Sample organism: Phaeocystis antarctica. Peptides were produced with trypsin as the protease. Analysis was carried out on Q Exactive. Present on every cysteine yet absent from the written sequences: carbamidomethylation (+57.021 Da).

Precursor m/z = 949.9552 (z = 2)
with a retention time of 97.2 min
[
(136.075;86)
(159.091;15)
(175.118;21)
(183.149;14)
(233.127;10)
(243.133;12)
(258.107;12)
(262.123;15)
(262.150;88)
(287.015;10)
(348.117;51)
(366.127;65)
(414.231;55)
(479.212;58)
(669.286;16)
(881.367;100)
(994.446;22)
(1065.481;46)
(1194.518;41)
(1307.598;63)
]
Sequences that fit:
- DSYLILEALPDEYDSR (high)
Formula: C84H127N19O31 | Monoisotopic mass: 1897.8945 Da | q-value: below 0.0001 | Protein match: Proteasomal ATPase second OB domain-containing protein (PANT1444_LOCUS8046, A0A7S0EHA5) | Location: 185-200 | Organism: Phaeocystis antarctica | Precursor neutral mass: 1897.896 Da
Annotated peaks: 881.367 [y(7)], 262.150 [y(2)], 136.075 [Y immonium], 366.127 [b(3)], 1307.598 [y(11)], 479.212 [b(4)], 348.117 [b(3)-H2O], 1065.481 [y(9)], 1194.518 [y(10)], 994.446 [y(8)], 175.118 [y(1)], 669.286 [y(5)], 243.133 [internal-LE]